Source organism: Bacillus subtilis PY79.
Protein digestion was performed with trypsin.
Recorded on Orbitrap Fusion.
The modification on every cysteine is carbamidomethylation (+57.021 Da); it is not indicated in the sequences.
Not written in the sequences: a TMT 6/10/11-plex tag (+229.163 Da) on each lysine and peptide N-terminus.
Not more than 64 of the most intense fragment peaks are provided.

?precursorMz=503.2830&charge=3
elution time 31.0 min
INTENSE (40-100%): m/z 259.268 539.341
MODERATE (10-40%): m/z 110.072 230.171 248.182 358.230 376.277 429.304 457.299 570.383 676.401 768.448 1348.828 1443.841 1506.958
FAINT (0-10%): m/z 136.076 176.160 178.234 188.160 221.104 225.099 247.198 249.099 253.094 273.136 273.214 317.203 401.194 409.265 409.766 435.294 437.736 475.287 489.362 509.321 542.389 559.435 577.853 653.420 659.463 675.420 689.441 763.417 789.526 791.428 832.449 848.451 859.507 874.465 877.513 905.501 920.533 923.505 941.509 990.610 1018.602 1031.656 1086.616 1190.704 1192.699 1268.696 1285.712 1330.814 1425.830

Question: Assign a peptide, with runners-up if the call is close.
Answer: QVIM(ox)DHYK (99%)

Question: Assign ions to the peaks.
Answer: 110.072: imm(H), 136.076: imm(Y), 230.171: cleaved tag, 358.230: b1, 376.277: y1, 429.304: a2, 457.299: b2, 539.341: y2, 542.389: a3, 570.383: b3, 653.420: b4-CH4SO, 676.401: y3, 768.448: b5-CH4SO, 791.428: y4, 832.449: b5, 874.465: y5-CH4SO, 1086.616: y7-CH4SO

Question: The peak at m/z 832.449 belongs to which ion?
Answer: Assignment for m/z 832.449: b5, i.e. the first 5 residues (QVIMD), charge 1+.

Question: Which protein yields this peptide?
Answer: Zinc-dependent sulfurtransferase SufU (sufU, O32163), residues 13 to 20.

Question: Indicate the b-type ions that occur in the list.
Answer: b1, b2, b3 and b5.